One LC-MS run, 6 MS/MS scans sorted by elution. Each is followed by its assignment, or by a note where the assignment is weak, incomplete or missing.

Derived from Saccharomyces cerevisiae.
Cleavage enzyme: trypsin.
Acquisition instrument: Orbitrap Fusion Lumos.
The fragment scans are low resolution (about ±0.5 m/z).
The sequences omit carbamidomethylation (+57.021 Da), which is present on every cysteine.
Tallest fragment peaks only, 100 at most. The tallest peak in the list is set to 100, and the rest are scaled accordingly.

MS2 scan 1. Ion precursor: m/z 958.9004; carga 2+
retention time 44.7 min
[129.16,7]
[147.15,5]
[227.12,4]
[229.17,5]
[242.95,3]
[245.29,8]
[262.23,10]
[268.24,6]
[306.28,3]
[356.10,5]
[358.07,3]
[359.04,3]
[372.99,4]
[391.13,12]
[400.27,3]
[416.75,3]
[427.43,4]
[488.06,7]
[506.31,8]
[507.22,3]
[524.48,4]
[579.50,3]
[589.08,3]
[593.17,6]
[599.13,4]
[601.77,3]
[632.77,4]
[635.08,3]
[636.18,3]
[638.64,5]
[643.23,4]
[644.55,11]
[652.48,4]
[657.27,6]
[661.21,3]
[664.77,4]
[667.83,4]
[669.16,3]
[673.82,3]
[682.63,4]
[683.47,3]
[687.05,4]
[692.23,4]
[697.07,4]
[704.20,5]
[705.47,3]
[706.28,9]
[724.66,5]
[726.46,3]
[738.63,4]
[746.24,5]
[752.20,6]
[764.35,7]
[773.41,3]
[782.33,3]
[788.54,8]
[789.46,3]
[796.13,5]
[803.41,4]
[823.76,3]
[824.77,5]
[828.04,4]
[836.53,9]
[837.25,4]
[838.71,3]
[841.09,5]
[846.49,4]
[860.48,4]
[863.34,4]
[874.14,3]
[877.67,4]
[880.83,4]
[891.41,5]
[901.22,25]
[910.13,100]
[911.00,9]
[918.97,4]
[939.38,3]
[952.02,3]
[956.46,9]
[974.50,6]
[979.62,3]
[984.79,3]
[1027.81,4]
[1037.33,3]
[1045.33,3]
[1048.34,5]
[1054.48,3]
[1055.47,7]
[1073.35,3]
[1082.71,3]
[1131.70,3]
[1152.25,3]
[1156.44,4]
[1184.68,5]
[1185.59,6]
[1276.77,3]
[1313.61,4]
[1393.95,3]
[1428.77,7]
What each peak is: 147.15: y_1, 262.23: y_2, 391.13: y_3, 506.31: y_4, 764.35: y_6, 863.34: y_7, 427.43: b_4, 939.38: b_8, 1054.48: b_9, 706.28: b_12++, 129.16: y_1-H2O, 268.24: b_2-NH3, 956.46: b_9-H3PO4, 1055.47: b_10-H3PO4, 1184.68: b_11-H3PO4, 1313.61: b_12-H3PO4, 1428.77: b_13-H3PO4, 910.13: precursor-H3PO4++, 507.22: y_4 iso1
Possible sequences:
  KRAASEES(ph)DVEEDEDK (80%)
  KRAAS(ph)EESDVEEDEDK (15%)
Positional isomers that this scan does not fully resolve.
Taxon: Saccharomyces cerevisiae

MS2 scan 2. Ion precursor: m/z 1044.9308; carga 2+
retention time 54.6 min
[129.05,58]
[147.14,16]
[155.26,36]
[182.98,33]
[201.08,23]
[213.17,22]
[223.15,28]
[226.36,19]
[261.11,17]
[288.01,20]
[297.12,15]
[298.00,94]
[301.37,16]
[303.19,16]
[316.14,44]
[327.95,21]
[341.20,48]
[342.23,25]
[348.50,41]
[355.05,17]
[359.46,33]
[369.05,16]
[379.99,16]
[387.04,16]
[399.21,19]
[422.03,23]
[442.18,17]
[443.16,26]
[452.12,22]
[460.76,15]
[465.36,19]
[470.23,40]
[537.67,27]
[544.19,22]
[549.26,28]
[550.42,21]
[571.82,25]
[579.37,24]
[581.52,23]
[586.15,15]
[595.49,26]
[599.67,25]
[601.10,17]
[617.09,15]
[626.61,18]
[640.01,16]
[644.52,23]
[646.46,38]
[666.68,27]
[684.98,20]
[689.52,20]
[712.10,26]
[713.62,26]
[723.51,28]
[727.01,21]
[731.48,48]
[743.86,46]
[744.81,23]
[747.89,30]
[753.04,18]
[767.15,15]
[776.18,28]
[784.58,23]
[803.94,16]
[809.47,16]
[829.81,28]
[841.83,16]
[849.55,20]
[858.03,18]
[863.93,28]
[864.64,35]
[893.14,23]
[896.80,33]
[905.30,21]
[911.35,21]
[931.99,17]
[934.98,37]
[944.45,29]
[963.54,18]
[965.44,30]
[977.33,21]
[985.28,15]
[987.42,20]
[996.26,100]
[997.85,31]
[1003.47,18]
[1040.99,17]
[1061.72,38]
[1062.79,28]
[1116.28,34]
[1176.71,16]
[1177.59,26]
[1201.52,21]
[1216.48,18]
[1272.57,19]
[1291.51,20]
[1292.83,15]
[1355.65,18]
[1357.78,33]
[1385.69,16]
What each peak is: 348.50: y_3, 1003.47: y_9, 316.14: b_3, 731.48: y_7-H3PO4, 1061.72: y_10-H3PO4, 1176.71: y_11-H3PO4, 646.46: y_12-H3PO4++, 359.46: a_4, 996.26: precursor-H3PO4++, 1062.79: y_10-H3PO4 iso1
Possible sequences:
  EADATPDDDRSSIS(ph)SNSNK (70%)
  EADATPDDDRS(ph)SISSNSNK (10%)
  EADATPDDDRSS(ph)ISSNSNK (10%)
  EADATPDDDRSSISS(ph)NSNK (10%)
Positional isomers that this scan does not fully resolve.
Taxon: Saccharomyces cerevisiae

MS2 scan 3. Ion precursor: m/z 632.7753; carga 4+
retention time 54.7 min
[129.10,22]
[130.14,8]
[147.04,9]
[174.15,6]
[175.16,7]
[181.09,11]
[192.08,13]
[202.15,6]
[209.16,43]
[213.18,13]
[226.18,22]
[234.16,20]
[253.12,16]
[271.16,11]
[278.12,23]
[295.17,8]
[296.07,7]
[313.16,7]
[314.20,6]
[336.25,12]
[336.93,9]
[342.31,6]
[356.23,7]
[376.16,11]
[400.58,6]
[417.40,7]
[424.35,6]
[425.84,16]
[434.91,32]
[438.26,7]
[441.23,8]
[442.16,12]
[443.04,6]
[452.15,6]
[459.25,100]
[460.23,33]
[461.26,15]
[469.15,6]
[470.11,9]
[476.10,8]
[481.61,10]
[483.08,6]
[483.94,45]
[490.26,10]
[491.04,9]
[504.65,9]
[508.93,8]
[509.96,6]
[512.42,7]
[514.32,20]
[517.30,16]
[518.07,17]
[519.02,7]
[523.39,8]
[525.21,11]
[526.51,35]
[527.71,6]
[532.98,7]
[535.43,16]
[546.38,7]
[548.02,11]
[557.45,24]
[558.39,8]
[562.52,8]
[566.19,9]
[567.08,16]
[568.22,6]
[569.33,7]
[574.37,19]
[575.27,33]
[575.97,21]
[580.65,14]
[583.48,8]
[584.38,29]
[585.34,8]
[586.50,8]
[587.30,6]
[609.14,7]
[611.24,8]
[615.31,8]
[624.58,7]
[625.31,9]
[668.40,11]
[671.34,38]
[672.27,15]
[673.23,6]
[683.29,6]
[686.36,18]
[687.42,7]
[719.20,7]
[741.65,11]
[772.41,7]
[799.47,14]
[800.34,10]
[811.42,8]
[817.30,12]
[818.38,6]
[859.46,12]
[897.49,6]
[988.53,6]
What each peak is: 147.04: y_1, 234.16: y_2, 459.25: y_4, 574.37: y_5, 671.34: y_6, 336.25: y_6++, 772.41: y_7, 859.46: y_8, 988.53: y_9, 209.16: b_2, 376.16: b_3, 817.30: b_7, 129.10: y_1-H2O, 441.23: y_4-H2O, 278.12: b_3-H3PO4, 181.09: a_2, 460.23: y_4 iso1, 672.27: y_6 iso1, 818.38: b_7 iso1
Possible sequences:
  AHS(ph)PQTDLKDDHDESTPDPQSK (85%)
  AHSPQT(ph)DLKDDHDESTPDPQSK (15%)
Positional isomers that this scan does not fully resolve.
PTMs: phosphorylation on S3 | Theoretical neutral mass: 2527.0500 Da | Taxon: Saccharomyces cerevisiae

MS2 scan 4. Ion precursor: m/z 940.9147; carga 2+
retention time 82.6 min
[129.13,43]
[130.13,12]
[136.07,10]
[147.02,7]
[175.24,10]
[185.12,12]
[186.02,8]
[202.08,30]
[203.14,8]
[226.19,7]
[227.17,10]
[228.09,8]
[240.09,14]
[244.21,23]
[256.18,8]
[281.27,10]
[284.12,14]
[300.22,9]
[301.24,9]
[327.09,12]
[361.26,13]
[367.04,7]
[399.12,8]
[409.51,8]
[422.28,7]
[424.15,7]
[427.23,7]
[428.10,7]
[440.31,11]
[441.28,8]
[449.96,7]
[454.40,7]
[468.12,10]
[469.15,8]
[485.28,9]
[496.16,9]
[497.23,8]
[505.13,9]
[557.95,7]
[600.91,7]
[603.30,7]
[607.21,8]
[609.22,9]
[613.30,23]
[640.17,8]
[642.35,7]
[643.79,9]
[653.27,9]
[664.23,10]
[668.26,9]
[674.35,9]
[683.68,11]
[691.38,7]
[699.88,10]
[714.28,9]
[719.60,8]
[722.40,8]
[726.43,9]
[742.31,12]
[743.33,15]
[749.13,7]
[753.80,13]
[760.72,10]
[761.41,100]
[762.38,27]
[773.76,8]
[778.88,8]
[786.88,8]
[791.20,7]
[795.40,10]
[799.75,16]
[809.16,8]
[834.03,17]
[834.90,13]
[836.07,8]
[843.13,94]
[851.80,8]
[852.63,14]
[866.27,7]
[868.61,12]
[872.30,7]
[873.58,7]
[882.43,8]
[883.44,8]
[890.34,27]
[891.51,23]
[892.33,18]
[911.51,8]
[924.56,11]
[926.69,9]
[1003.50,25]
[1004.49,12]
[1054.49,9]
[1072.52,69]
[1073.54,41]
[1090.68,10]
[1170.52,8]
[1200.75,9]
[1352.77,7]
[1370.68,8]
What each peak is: 175.24: y_1, 361.26: y_3, 664.23: y_6, 761.41: y_7, 890.34: y_8, 1003.50: y_9, 1170.52: y_10, 202.08: b_2, 256.18: y_2-H2O, 743.33: y_7-H2O, 1072.52: y_10-H3PO4, 691.38: y_12-H3PO4++, 185.12: b_2-NH3, 485.28: b_5-H3PO4, 613.30: b_6-H3PO4, 762.38: y_7 iso1, 1004.49: y_9 iso1, 1073.54: y_10-H3PO4 iso1
Possible sequences:
  SNIST(ph)KS(ph)LEPSSESVR (65%)
  SNIS(ph)TKS(ph)LEPSSESVR (30%)
Positional isomers that this scan does not fully resolve.
Taxon: Saccharomyces cerevisiae

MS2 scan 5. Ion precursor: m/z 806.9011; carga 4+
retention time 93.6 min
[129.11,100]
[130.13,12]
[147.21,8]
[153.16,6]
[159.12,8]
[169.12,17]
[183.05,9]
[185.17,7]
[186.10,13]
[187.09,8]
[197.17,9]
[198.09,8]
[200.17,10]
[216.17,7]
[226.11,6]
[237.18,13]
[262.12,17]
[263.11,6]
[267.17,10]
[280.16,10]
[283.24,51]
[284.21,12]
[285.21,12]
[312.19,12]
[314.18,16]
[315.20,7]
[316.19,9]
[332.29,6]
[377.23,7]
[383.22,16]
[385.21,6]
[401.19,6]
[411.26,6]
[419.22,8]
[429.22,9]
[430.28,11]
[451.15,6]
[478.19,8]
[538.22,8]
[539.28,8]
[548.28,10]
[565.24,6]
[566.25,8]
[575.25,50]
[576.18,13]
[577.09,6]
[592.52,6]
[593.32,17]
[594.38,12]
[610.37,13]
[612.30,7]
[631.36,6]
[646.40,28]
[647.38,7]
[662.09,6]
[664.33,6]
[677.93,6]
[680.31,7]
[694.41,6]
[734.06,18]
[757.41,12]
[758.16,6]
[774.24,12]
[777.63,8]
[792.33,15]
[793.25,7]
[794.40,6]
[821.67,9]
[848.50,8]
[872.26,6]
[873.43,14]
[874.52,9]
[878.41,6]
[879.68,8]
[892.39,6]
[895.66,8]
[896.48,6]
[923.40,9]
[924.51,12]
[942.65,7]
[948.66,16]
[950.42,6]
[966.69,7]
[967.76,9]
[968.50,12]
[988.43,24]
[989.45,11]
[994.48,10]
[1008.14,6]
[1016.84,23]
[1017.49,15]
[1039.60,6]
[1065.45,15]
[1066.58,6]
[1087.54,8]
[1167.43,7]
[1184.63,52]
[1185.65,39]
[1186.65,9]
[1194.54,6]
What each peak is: 147.21: y_1, 262.12: y_2, 377.23: y_3, 478.19: y_4, 575.25: y_5, 646.40: y_6, 774.24: y_7, 873.43: y_8, 988.43: y_9, 1087.54: y_10, 1184.63: y_11, 734.06: y_14++, 924.51: y_17++, 1016.84: y_19++, 216.17: b_2, 383.22: b_3, 593.32: b_5, 680.31: b_6, 923.40: b_8, 994.48: b_9, 1065.45: b_10, 129.11: y_1-H2O, 548.28: b_11-H3PO4++, 565.24: a_5, 757.41: b_15-H3PO4++ or y_7-NH3, 879.68: b_17-H3PO4++ or b_16++, 576.18: y_5 iso1, 647.38: y_6 iso1, 874.52: y_8 iso1, 989.45: y_9 iso1, 1066.58: b_10 iso1, 1185.65: y_11 iso1
Possible sequences:
  KSS(ph)PISNEAAKPSFSFPGKPVDVQAPTDDK (90%)
  KS(ph)SPISNEAAKPSFSFPGKPVDVQAPTDDK (5%)
Positional isomers that this scan does not fully resolve.
PTMs: phosphorylation on S3 | Theoretical neutral mass: 3223.5438 Da | Taxon: Saccharomyces cerevisiae

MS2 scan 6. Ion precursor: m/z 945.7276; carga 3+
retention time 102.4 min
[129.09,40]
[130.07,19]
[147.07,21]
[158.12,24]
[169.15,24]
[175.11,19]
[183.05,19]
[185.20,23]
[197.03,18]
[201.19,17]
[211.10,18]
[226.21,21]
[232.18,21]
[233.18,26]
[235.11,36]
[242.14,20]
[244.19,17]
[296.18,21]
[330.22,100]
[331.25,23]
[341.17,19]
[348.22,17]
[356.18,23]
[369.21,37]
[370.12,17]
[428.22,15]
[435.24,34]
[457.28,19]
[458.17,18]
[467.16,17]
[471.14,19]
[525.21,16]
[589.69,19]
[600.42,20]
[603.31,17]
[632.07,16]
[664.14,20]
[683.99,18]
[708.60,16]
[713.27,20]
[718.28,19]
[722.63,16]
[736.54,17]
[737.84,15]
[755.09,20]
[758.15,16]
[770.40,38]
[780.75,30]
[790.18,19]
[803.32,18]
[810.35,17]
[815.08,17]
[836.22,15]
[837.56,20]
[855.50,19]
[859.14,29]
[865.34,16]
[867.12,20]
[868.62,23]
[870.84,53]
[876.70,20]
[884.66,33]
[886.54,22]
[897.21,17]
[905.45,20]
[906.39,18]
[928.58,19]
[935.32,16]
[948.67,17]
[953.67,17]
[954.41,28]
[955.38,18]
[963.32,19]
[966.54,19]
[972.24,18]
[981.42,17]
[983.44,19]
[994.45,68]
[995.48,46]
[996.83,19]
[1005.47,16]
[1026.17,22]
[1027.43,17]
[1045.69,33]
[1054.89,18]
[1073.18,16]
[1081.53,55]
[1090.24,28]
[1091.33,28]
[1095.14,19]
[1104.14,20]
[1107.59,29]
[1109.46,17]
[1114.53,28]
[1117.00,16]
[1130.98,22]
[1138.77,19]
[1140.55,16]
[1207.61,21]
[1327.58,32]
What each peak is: 175.11: y_1, 232.18: y_2, 369.21: y_3, 713.27: y_6, 770.40: y_7, 994.45: y_9, 1109.46: y_10, 1327.58: y_12, 235.11: b_2, 348.22: b_3, 755.09: b_14++, 158.12: y_1-NH3, 870.84: y_16-H3PO4++, 330.22: b_3-H2O, 815.08: b_16-H3PO4++, 995.48: y_9 iso1
Possible sequences:
  FSIIAGGS(ph)PSS(ph)SQEAFDSHGNTEHGR (35%)
  FSIIAGGSPS(ph)S(ph)SQEAFDSHGNTEHGR (25%)
  FSIIAGGS(ph)PSSS(ph)QEAFDSHGNTEHGR (15%)
  FSIIAGGSPS(ph)SS(ph)QEAFDSHGNTEHGR (10%)
Positional isomers that this scan does not fully resolve.
Taxon: Saccharomyces cerevisiae